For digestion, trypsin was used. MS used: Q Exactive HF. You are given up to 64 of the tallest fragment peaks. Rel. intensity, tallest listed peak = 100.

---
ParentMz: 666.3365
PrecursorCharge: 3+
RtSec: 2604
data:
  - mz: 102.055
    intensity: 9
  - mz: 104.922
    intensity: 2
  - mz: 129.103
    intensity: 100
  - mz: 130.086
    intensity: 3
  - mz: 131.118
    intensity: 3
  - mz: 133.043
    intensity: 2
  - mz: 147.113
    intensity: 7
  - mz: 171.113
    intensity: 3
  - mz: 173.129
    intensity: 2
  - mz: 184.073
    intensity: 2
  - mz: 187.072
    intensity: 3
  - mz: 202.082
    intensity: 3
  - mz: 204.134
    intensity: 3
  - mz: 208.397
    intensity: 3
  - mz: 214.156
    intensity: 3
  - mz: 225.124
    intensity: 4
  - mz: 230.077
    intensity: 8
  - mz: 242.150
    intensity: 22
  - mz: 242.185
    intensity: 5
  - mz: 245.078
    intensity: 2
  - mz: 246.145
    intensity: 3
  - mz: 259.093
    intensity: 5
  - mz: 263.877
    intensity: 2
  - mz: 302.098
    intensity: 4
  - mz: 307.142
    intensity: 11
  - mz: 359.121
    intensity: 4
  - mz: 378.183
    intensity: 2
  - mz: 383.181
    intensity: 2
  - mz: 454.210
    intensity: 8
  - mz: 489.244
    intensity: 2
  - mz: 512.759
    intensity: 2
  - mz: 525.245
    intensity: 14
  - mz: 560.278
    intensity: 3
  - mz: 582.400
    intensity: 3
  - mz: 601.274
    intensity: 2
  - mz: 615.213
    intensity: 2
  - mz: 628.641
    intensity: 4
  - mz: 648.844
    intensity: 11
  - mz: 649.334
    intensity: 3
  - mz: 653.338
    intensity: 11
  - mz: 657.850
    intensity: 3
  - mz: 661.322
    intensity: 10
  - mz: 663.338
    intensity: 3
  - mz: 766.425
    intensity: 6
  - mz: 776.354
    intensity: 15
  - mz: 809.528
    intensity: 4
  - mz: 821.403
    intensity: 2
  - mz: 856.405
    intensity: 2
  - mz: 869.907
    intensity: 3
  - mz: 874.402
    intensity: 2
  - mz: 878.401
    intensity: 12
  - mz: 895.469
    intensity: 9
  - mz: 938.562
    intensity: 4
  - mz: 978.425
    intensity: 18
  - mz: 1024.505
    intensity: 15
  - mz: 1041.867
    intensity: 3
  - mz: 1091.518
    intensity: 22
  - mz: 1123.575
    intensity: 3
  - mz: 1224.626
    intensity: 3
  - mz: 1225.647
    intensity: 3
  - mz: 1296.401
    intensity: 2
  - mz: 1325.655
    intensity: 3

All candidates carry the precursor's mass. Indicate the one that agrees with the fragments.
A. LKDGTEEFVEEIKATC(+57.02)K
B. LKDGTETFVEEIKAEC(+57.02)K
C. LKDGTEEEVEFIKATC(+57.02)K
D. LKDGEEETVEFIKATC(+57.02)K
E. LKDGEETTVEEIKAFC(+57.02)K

Choice E, LKDGEETTVEEIKAFC(+57.02)K.

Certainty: confident
Annotated peaks:
m/z 102.06: E immonium
m/z 129.10: y_1-H2O
m/z 130.09: y_1-NH3
m/z 133.04: C(cam) immonium
m/z 147.11: y_1
m/z 242.19: b_2
m/z 302.10: DGE internal
m/z 307.14: y_2
m/z 378.18: b_7-H2O^2
m/z 454.21: y_3
m/z 512.76: y_8^2
m/z 525.25: y_4
m/z 653.34: y_5
m/z 663.34: y_11^2
m/z 766.43: y_6
m/z 856.41: b_8-H2O
m/z 869.91: y_15-NH3^2
m/z 874.40: b_8
m/z 878.40: y_15^2
m/z 895.47: y_7
m/z 1024.51: y_8
m/z 1123.58: y_9
m/z 1224.63: y_10
m/z 1325.66: y_11